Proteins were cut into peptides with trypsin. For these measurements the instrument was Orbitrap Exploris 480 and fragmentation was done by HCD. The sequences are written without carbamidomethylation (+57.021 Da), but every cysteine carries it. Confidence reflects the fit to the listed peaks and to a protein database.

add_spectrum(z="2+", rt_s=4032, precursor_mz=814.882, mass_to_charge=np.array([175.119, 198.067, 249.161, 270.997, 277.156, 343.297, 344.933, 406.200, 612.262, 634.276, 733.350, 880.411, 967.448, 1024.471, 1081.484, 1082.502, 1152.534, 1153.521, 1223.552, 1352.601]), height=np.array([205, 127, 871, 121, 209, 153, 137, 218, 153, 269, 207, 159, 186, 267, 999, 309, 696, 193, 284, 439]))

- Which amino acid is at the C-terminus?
  The residue is arginine (R).

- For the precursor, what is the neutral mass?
  The neutral mass is 1627.749 Da, from (m/z − 1.00728) × 2.

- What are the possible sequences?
  YIEAAGGSFVDQTDR
Match probability: 99%

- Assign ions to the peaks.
  175.119 [y1], 249.161 [a2], 277.156 [b2], 406.200 [b3], 634.276 [y5], 733.350 [y6], 880.411 [y7], 967.448 [y8], 1024.471 [y9], 1081.484 [y10], 1152.534 [y11], 1223.552 [y12], 1352.601 [y13]

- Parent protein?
  UDP-N-acetylglucosamine diphosphorylase (BV898_16777, A0A9X6NDV1, Hypsibius exemplaris), residues 450 to 464.

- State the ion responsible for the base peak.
  The identity of the m/z 1081.484 peak is y10: the last 10 residues (GGSFVDQTDR), charge 1+.